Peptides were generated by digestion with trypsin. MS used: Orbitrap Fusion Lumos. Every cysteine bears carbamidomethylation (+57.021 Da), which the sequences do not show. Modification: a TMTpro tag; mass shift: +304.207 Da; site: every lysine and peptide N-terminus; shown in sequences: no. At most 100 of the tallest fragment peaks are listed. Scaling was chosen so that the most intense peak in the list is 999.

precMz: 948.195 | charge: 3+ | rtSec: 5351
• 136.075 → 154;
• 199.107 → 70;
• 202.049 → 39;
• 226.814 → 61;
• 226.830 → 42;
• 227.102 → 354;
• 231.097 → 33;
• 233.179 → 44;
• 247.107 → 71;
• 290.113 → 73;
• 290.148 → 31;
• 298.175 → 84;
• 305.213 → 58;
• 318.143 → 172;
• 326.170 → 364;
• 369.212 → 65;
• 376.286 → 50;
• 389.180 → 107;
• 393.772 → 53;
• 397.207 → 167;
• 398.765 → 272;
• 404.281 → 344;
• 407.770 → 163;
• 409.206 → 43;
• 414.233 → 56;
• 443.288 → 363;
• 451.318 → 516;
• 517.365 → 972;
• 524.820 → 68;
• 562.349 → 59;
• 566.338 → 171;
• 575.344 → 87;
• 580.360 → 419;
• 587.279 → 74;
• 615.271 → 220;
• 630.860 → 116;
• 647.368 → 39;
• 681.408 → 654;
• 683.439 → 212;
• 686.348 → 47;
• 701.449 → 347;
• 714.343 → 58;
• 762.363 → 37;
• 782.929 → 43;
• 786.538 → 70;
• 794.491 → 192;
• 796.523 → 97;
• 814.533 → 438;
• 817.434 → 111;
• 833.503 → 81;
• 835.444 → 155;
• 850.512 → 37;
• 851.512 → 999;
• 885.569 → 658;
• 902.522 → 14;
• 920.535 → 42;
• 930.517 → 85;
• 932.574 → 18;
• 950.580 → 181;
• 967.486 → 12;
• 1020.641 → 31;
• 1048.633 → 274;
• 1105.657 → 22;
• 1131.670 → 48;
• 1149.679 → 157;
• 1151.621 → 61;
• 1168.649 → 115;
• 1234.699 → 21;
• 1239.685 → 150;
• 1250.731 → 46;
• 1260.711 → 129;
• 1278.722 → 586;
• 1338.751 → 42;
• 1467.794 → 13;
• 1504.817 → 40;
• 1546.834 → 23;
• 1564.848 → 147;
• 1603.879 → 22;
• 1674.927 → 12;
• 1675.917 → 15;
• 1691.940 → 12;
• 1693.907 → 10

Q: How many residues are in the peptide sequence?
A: Number of residues: 20.

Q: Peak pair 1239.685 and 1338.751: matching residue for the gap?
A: The separation is 99.066, consistent with valine (V) at residue mass 99.068.

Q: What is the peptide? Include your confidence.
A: VIPSIAYTEPEVAW(diox)VGLTEK
Probability: 0.90

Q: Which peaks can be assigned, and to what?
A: imm(Y) 136.075 | int. EP-CO 199.107 | int. EP 227.102 | int. TE 231.097 | int. AW(diox) 290.113 | int. W(diox)V-CO 290.148 | int. IPS 298.175 | intact tag 305.213 | int. W(diox)V 318.143 | int. PEV 326.170 | int. PSIA 369.212 | a(1)+ 376.286 | int. VAW(diox) 389.180 | int. PEVA 397.207 | b(1)+ 404.281 | y(1)+ 451.318 | b(2)+ 517.365 | y(2)-H2O+ 562.349 | y(2)+ 580.360 | int. PEVAW(diox) 615.271 | y(3)+ 681.408 | b(4)-H2O+ 683.439 | b(4)+ 701.449 | int. PEVAW(diox)V 714.343 | y(11)++ 782.929 | a(5)+ 786.538 | y(4)+ 794.491 | b(5)-H2O+ 796.523 | b(5)+ 814.533 | y(5)-H2O+ 833.503 | y(5)+ 851.512 | b(6)+ 885.569 | y(6)-H2O+ 932.574 | y(6)+ 950.580 | a(7)+ 1020.641 | b(7)+ 1048.633 | b(8)-H2O+ 1131.670 | b(8)+ 1149.679 | y(7)-NH3+ 1151.621 | y(7)+ 1168.649 | y(8)+ 1239.685 | a(9)+ 1250.731 | b(9)-H2O+ 1260.711 | b(9)+ 1278.722 | y(9)+ 1338.751 | y(10)+ 1467.794 | b(11)+ 1504.817 | y(11)-H2O+ 1546.834 | y(11)+ 1564.848 | b(12)+ 1603.879 | b(13)+ 1674.927 | b(13)+ iso1 1675.917

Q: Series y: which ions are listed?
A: y1, y2, y3, y4, y5, y6, y7, y8, y9, y10 and y11.

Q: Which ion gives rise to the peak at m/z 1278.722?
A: m/z 1278.722 is due to b(9)+, that is, the first 9 residues (VIPSIAYTE), charge 1+.

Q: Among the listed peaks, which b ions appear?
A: b1, b2, b4, b5, b6, b7, b8, b9, b11, b12 and b13.

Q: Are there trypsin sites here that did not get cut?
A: No missed cleavages.